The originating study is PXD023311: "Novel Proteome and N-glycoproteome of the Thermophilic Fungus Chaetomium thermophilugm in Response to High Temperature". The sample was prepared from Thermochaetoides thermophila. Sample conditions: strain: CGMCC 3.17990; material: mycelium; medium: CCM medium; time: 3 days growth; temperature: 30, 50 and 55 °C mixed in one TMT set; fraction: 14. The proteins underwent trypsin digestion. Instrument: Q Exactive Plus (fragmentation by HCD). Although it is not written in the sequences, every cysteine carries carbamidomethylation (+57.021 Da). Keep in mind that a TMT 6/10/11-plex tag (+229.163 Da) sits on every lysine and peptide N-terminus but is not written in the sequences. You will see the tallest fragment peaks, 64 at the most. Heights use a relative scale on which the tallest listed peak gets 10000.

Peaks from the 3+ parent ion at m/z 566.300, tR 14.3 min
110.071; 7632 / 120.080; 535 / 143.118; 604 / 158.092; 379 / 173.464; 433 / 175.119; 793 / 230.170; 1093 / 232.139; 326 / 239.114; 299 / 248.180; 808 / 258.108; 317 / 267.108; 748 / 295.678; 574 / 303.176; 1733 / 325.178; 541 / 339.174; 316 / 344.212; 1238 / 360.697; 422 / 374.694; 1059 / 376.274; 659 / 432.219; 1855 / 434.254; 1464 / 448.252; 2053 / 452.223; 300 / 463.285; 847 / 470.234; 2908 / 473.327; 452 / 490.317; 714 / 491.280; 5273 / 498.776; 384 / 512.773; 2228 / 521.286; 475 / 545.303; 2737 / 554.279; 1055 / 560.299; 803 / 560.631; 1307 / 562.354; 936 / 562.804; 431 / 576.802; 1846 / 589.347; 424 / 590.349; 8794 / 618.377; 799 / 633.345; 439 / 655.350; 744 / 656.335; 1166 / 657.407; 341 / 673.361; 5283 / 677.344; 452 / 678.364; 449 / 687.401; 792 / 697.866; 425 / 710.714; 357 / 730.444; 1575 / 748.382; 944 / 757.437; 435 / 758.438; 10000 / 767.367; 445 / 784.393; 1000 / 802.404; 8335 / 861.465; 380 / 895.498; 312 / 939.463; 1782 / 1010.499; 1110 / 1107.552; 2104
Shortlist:
- NFVPAHEQIEAGR | 99%
Calculated monoisotopic mass: 1695.8896 Da | Bonds covered: 12 of 12 | Species: Chaetomium thermophilum | Observed mass: 1695.878 Da | Residues whose order the peaks leave open: none
Fragment annotation: y1 at 175.119 | y2 at 232.139 | y3 at 303.176 | y4 at 432.219 | y5 at 545.303 | y6 at 673.361 | y7 at 802.404 | y8 at 939.463 | y8^2 at 470.234 | y9 at 1010.499 | y10 at 1107.552 | y10^2 at 554.279 | y12^2 at 677.344 | b1 at 344.212 | b2 at 491.280 | b3 at 590.349 | b4 at 687.401 | b5 at 758.438 | b6 at 895.498 | b6^2 at 448.252 | b7^2 at 512.773 | b8^2 at 576.802 | b9^2 at 633.345 | b10^2 at 697.866 | y1-NH3 at 158.092 | y6-H2O at 655.350 | y6-NH3 at 656.335 | y7-H2O at 784.393 | a2 at 463.285 | a3 at 562.354 | a5 at 730.444 | precursor-H2O^3 at 560.299 | precursor-NH3^3 at 560.631 | int. HE-CO at 239.114 | int. EQ at 258.108 | int. HE at 267.108 | imm. H at 110.071 | imm. F at 120.080 | tag ion at 230.170